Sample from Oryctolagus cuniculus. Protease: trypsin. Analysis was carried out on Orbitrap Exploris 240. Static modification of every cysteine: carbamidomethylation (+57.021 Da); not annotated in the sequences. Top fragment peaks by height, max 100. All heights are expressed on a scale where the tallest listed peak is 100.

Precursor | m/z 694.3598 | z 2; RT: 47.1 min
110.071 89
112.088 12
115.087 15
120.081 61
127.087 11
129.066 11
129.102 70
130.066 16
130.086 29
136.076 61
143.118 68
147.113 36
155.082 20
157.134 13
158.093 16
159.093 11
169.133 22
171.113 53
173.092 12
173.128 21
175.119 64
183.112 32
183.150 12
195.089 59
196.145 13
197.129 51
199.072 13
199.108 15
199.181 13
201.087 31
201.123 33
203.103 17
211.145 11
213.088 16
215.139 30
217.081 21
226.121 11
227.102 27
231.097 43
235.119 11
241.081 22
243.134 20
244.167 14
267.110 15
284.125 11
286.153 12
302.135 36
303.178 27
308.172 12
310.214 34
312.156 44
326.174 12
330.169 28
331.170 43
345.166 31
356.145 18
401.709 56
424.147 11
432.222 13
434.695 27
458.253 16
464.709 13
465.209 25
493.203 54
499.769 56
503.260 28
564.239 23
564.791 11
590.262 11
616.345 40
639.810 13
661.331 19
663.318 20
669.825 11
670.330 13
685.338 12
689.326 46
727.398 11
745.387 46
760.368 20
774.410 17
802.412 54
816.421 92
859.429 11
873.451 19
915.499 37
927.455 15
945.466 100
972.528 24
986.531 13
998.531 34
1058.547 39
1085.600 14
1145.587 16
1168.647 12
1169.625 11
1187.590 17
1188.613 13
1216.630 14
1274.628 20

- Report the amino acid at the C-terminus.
  R, arginine.

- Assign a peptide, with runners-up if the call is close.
  LSELEAELAEQR
Confidence: very high
Runners-up: none

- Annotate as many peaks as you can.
  112.088 imm. R-NH3; 158.093 y1-NH3+; 173.128 a2+; 175.119 y1+; 183.112 b2-H2O+; 201.123 b2+; 286.153 y2-NH3+; 303.178 y2+; 312.156 b3-H2O+; 330.169 b3+; 432.222 y3+; 503.260 y4+; 616.345 y5+; 745.387 y6+; 816.421 y7+; 927.455 y8-H2O+; 945.466 y8+; 1058.547 y9+; 1187.590 y10+; 1274.628 y11+

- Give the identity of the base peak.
  The signal at m/z 945.466 corresponds to y8+, namely the last 8 residues (EAELAEQR), charge 1+.

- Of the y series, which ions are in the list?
  y1, y2, y3, y4, y5, y6, y7, y8, y9, y10 and y11.

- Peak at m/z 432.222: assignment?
  For m/z 432.222, the assignment is y3+: the last 3 residues (EQR), charge 1+.